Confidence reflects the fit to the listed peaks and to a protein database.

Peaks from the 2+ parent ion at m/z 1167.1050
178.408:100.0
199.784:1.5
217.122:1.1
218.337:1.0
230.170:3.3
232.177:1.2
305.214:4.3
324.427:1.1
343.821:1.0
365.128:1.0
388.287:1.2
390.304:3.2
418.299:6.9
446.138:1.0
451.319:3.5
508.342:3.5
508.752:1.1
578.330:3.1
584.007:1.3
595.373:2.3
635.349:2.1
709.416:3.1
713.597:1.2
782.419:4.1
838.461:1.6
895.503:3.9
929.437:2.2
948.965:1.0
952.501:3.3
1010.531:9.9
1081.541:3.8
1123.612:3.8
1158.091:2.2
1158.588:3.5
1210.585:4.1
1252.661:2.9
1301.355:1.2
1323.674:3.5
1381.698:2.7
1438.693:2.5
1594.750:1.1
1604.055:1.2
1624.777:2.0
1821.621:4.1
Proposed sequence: [+304.2071]-IC[+57.0215]GFLDIEENENSGK[+304.2071] [0.99]
Chemical formula: C88[13C]14H163N21[15N]4O34S; Error: +3.8 ppm; Explained intensity: 41%; Cleavages seen: 14 of 14; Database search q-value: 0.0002; Protein match: Pleckstrin homology domain-containing family A member 1 (PLEKHA1, Q9HB21); Protein positions: 10-24
Assigned peaks: 305.214 intact tag | 365.128 internal C[+57.0215]GF | 390.304 a1 | 418.299 b1 | 451.319 y1 | 508.342 y2 | 578.330 b2 | 595.373 y3 | 635.349 b3 | 709.416 y4 | 782.419 b4 | 838.461 y5 | 895.503 b5 | 952.501 y6 | 1010.531 b6 | 1081.541 y7 | 1123.612 b7 | 1158.091 precursor-18^2+ | 1158.588 precursor-17^2+ | 1210.585 y8 | 1252.661 b8 | 1323.674 y9 | 1381.698 b9 | 1438.693 y10 | 1624.777 b11

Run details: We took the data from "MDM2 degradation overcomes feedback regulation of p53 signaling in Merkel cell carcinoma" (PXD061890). Taxonomy: Homo sapiens. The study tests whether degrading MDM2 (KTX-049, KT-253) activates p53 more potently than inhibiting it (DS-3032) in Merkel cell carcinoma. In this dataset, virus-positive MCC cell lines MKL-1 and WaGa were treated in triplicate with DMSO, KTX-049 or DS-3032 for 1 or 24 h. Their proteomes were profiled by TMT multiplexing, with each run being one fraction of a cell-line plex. The proteins underwent trypsin digestion. MS/MS on Orbitrap Fusion Lumos, fragmentation by HCD.